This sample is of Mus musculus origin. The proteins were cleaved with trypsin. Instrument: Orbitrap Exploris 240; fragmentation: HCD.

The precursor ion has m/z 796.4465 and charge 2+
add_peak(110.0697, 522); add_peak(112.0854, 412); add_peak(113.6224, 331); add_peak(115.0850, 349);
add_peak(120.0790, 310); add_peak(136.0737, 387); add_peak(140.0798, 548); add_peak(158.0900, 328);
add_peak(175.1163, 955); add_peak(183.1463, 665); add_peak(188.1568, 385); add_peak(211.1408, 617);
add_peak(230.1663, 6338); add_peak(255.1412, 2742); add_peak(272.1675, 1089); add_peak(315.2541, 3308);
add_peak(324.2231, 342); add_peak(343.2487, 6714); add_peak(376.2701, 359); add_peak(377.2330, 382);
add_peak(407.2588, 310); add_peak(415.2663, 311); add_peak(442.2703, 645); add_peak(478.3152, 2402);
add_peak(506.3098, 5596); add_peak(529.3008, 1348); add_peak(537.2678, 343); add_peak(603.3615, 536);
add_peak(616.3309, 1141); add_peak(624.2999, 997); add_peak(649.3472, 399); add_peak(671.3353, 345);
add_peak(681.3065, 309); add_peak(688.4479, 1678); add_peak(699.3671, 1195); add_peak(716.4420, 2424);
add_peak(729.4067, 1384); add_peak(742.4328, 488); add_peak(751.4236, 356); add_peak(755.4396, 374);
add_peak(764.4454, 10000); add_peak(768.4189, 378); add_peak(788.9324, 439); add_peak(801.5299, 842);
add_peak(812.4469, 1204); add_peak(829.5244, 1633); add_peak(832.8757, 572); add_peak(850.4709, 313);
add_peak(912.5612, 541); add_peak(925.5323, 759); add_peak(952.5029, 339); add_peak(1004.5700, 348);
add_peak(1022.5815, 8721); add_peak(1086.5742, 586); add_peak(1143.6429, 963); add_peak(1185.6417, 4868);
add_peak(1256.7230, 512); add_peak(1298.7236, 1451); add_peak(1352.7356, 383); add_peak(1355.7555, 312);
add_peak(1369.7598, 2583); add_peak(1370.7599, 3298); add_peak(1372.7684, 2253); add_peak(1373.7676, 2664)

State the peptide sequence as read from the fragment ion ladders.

Since the precursor at m/z 796.4465 has charge 2+, its neutral mass is 1590.878 Da.

y ladder as read from the C-terminus, with water plus a proton (19.018) as the base:
y1 175.1163: +156.0985 = R
y2 272.1675: +97.0512 = P
y4 442.2703: +170.1028 = a gap that fits A + V, or G + L/I (order open)
y5 529.3008: +87.0305 = S
y6 616.3309: +87.0301 = S
y 1086.5742: +470.2433 = a gap that this step does not resolve
Beyond the last y ion, up to the whole peptide (MH+): 505.31 = a gap that fits L/I + Y, after taking off the terminal +229.16 (order open)

b ions read from the N-terminal end; the starting point is a proton (1.007):
b1 343.2487: +342.2414 = L/I with the terminal +229.16
b2 506.3098: +163.0611 = Y
b3 603.3615: +97.0517 = P
b4 716.4420: +113.0805 = L/I
b5 829.5244: +113.0824 = L/I

Given the precursor mass, the b ion at 829.5244 and the y ion at 616.3309 break bonds that are 147.04 apart: M(+15.99)

What the steps support is [TMT6plex]-LYPLLM[Oxidation]SS(170.1028 Da)PR; they leave the rest open. Leu and Ile weigh the same, so both are written L.

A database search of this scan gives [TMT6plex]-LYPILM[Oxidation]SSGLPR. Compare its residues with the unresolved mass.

The gap of 170.1028 is GL, calculated 170.106.
Peptide mass: 1590.901 Da (calculated).

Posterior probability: 0.99
What each peak is:
precursor-CH4SO²⁺	764.4454
y10-CH4SO	1022.5815
b1	343.2487
whole tag	230.1663
b2	506.3098
y11-CH4SO	1185.6417
a1	315.2541
y2-NH3	255.1412
b4	716.4420
a2	478.3152
a4	688.4479
b5	829.5244
y5	529.3008
y8-CH4SO	812.4469
y7-CH4SO	699.3671
y6	616.3309
y2	272.1675
b9-CH4SO	1143.6429
y1	175.1163
a5	801.5299
y9-CH4SO	925.5323
y4	442.2703
y10	1086.5742
b6-CH4SO	912.5612
b3	603.3615
b10-CH4SO	1256.7230
Imm-R-NH3	112.0854
Imm-Y	136.0737
int PIL	324.2231
y1-NH3	158.0900